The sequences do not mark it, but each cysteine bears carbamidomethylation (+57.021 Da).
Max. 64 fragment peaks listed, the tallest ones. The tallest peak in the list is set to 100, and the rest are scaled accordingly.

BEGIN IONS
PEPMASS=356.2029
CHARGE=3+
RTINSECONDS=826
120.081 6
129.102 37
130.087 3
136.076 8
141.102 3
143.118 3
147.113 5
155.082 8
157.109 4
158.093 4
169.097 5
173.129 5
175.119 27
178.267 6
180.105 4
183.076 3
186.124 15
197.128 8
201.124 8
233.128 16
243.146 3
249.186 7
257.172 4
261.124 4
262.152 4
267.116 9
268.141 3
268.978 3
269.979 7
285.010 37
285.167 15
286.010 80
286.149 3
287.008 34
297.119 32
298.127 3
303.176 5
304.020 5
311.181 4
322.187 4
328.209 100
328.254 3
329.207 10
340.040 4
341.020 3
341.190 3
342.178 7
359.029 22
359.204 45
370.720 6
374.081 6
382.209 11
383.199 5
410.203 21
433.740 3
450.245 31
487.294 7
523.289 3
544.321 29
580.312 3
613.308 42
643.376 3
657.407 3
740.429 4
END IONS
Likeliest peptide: QAD[-18.0106]IIGKPSR
Probability correct: 0.90
Mods: dehydration on D3
Formula: C46H79N15O14
Theoretical neutral mass: 1065.5931 Da
Precursor error: -5.8 ppm
Matched intensity: 27%
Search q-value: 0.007
Organism: Mus musculus
Order not fixed by the main ion series: Q1-D3
Annotation:
y1-H2O	157.109
y1-NH3	158.093
y1	175.119
y3^2	180.105
b2-NH3	183.076
y2	262.152
b3	297.119
y6^2	329.207
y3-H2O	341.190
y3-NH3	342.178
y3	359.204
a4	382.209
b4	410.203
y4	487.294
b5	523.289
y5	544.321
b6	580.312
y6	657.407

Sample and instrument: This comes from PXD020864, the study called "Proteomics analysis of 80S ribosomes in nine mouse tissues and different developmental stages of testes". Sampled organism(s): Mus musculus. Recorded for this sample: material: testis; time: adult; extract: 80S ribosome (monosome) proteins. Digestion protease: trypsin. Fragmentation: HCD; instrument: Orbitrap Fusion Lumos.